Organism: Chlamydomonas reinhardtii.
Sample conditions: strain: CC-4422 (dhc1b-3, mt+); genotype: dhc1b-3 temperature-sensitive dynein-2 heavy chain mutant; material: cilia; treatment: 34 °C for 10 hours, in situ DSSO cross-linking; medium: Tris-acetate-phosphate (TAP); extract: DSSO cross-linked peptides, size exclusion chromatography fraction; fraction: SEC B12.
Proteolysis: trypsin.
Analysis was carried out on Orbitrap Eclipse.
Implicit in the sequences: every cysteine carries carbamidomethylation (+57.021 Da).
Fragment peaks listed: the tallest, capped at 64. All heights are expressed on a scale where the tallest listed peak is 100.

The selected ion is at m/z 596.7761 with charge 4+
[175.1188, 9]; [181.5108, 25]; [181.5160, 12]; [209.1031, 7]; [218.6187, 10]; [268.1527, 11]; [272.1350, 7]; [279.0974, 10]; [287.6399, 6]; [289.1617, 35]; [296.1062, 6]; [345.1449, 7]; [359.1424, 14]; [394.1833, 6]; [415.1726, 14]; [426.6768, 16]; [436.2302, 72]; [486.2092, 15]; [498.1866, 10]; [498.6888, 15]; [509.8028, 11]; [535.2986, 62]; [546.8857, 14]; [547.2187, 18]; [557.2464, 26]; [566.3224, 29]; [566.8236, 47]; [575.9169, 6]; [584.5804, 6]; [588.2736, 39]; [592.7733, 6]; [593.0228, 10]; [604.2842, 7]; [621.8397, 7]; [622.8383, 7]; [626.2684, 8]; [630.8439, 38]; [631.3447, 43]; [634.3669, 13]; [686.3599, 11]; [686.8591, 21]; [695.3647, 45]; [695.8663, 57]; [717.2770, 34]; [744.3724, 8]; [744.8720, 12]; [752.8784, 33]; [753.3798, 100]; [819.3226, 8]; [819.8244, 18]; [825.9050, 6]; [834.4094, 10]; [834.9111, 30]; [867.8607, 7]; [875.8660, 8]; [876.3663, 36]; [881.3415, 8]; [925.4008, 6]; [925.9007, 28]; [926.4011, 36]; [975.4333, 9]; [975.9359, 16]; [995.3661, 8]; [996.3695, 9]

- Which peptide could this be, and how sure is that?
  YNHAACYDEENNRLVVFGGR
Estimated confidence: very high
Other contenders: none

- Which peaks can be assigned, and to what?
  * 175.1188 = y1
* 209.1031 = int. HA
* 218.6187 = y4²⁺
* 268.1527 = y5²⁺
* 272.1350 = y3-NH3
* 279.0974 = int. YD
* 289.1617 = y3
* 359.1424 = b6²⁺
* 394.1833 = int. NHAA
* 415.1726 = b3
* 436.2302 = y4
* 486.2092 = b4
* 498.1866 = b8²⁺
* 535.2986 = y5
* 557.2464 = b5
* 566.3224 = y10²⁺
* 621.8397 = y11-H2O²⁺
* 630.8439 = y11²⁺
* 631.3447 = y11²⁺ 13C
* 634.3669 = y6
* 686.3599 = y12-H2O²⁺
* 695.3647 = y12²⁺
* 695.8663 = y12²⁺ 13C
* 717.2770 = b6
* 744.3724 = y13-NH3²⁺
* 744.8720 = y13-NH3²⁺ 13C
* 752.8784 = y13²⁺
* 819.3226 = b13²⁺
* 834.4094 = y14²⁺
* 875.8660 = b14²⁺
* 925.4008 = b15²⁺
* 995.3661 = b8
* 996.3695 = b8 13C